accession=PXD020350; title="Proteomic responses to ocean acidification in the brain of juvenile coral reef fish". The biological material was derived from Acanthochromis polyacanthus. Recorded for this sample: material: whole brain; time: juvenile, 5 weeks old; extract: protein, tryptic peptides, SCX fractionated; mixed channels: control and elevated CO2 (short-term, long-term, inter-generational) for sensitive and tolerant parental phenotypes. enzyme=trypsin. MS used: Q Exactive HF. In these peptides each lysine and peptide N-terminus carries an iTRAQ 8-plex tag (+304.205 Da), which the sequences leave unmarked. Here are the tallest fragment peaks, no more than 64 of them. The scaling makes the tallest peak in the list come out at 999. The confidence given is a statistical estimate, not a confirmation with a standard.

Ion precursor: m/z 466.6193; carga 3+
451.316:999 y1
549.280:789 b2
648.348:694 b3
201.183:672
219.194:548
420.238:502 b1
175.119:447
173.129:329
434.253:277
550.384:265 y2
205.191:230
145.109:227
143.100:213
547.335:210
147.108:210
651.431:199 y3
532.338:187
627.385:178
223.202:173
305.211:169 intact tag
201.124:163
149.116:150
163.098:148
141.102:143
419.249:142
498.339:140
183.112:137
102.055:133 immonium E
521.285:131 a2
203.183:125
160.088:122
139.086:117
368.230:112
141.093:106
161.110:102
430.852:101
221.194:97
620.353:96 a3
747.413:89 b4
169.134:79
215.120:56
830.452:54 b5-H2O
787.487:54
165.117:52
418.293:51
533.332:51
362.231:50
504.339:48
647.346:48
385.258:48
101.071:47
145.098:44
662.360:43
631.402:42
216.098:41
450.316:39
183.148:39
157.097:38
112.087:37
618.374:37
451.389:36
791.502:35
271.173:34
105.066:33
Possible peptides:
1. DEVVTVK - secure, 99%
PTMs: only the fixed ones | Error: -1.9 ppm | Share of listed intensity explained: 37% | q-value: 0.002 | Measured neutral mass: 1396.836 Da | Order taken from the database: none